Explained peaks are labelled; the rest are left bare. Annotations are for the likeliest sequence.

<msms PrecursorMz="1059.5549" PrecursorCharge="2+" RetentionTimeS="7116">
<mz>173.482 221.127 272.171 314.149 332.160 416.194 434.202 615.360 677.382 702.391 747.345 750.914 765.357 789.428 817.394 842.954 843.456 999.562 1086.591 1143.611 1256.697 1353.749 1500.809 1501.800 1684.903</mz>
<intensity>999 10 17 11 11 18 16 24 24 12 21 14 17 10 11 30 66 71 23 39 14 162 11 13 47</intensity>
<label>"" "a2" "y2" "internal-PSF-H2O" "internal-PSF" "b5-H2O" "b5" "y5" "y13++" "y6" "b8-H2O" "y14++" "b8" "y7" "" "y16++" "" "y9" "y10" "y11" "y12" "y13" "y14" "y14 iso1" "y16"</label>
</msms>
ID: TFGGAPSFPLGSPLSSPVFPR (99%)
Molecular formula: C100H148N24O27; Theoretical neutral mass: 2117.0946 Da; Observed mass: 2117.095 Da; Residues the ladder does not order: T1-A5, P6-S7, P13-L14, P17-F19, P20-R21

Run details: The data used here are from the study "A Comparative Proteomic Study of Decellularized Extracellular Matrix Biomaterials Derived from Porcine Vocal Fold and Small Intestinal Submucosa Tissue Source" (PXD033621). Taxon: Sus scrofa. Experimental condition: material: small intestinal submucosa; treatment: decellularized (commercial). Proteins were cut into peptides with trypsin. MS/MS acquired on Orbitrap Fusion.